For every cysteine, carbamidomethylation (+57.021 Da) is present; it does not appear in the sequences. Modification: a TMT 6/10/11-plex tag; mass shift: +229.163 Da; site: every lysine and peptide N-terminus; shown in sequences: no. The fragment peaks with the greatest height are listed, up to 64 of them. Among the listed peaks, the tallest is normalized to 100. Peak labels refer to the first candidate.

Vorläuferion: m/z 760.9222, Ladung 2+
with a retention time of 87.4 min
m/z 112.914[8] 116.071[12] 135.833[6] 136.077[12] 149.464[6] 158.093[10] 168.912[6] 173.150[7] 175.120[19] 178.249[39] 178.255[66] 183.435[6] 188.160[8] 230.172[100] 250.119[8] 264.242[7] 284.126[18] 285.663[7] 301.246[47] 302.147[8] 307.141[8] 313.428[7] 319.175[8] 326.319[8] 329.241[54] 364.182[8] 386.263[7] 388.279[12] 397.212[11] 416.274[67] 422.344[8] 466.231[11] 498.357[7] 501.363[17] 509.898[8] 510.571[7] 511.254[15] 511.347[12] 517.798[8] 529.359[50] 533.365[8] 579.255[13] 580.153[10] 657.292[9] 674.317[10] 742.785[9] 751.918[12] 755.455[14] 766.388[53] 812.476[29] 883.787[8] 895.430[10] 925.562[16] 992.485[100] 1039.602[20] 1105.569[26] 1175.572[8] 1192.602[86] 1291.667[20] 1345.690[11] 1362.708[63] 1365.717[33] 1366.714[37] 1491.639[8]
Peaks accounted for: 136.077 is imm Y | 158.093 is y1-NH3 | 175.120 is y1 | 230.172 is whole tag | 284.126 is int(PEG) | 301.246 is a1 | 302.147 is y3-NH3 | 319.175 is y3 | 329.241 is b1 | 388.279 is a2 | 397.212 is int(LPEG) | 416.274 is b2 | 501.363 is a3 | 511.254 is int(PEGLN) | 511.347 is b3-H2O | 529.359 is b3 | 579.255 is y5-NH3 | 674.317 is int(PEGLNY) | 751.918 is precursor-H2O 2+ | 755.455 is b5 | 766.388 is y7 | 812.476 is b6 | 895.430 is y8 | 925.562 is b7 | 992.485 is y9 | 1039.602 is b8 | 1105.569 is y10 | 1175.572 is y11-NH3 | 1192.602 is y11
Leading candidate: VSLPEGLNYGSR
Reliability: 0.99
Other possibilities: nothing close
Formula: C64[13C]4H110N17[15N]O21
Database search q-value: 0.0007
Protein's organism: Desulfitobacterium hafniense
Order not fixed by the main ion series: G10-S11

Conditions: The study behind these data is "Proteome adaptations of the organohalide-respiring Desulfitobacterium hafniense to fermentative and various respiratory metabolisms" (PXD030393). Organism of origin: Desulfitobacterium hafniense DCB-2. Conditions of this sample: strain: DCB-2; material: cells; extract: OFF-Gel peptide fraction; fraction: 08. The proteins had been digested by trypsin. How were the spectra acquired? On Orbitrap Fusion Lumos, using HCD.